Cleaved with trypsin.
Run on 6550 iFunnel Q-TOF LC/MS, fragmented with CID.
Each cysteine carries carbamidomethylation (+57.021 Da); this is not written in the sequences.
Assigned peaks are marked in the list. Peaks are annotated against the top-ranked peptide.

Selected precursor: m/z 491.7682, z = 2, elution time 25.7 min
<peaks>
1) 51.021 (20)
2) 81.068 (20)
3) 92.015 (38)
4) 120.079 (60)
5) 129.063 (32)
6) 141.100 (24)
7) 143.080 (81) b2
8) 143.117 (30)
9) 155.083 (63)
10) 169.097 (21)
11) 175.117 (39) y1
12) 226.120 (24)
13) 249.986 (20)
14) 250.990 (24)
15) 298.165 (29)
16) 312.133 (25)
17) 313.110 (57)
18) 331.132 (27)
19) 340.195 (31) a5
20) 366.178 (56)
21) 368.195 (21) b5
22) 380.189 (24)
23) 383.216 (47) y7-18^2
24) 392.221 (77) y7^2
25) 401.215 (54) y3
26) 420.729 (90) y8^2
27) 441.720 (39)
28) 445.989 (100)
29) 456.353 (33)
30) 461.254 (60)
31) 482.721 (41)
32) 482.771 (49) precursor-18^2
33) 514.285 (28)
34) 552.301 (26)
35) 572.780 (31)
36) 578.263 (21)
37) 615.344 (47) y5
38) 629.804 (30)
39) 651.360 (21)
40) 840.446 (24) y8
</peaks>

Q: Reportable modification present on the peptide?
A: No, none.

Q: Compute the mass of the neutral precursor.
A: 981.522 Da, obtained as 2 × (m/z − 1.00728).

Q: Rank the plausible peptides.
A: AAGPATLPER (0.98)

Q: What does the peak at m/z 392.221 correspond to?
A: That peak, m/z 392.221, is y7^2: the last 7 residues (PATLPER), charge 2+.